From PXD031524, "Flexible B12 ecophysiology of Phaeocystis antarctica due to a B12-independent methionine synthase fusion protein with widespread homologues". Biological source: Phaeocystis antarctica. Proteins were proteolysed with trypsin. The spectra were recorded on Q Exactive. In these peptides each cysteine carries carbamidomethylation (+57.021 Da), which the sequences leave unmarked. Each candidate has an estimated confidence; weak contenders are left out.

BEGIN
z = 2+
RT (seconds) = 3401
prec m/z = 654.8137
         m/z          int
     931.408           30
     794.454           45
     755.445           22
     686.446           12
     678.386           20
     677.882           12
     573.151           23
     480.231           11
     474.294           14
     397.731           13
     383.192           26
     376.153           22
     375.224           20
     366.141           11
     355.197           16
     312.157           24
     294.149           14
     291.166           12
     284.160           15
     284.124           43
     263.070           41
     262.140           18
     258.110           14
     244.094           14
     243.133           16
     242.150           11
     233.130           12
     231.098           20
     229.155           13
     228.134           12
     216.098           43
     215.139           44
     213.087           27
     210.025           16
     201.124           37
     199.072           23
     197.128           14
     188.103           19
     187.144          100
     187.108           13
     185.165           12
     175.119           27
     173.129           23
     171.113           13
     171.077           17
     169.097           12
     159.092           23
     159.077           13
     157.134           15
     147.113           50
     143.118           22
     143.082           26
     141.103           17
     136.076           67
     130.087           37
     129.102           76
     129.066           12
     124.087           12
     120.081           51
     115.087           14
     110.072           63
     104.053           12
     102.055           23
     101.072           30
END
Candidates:
1. TLENELEWM[+15.9949]K, probable, 90%
Formula: C57H89N13O20S
Calculated mass: 1307.6068 Da
Precursor mass error: +4.7 ppm
Matched intensity: 26%
Measured neutral mass: 1307.613 Da
Peak labels: imm E at 102.06, imm M at 104.05, y1-H2O at 129.10, y1-NH3 at 130.09, y1 at 147.11, imm W at 159.09, a2 at 187.14, b2-H2O at 197.13, b2 at 215.14, y2 at 294.15, y3 at 480.23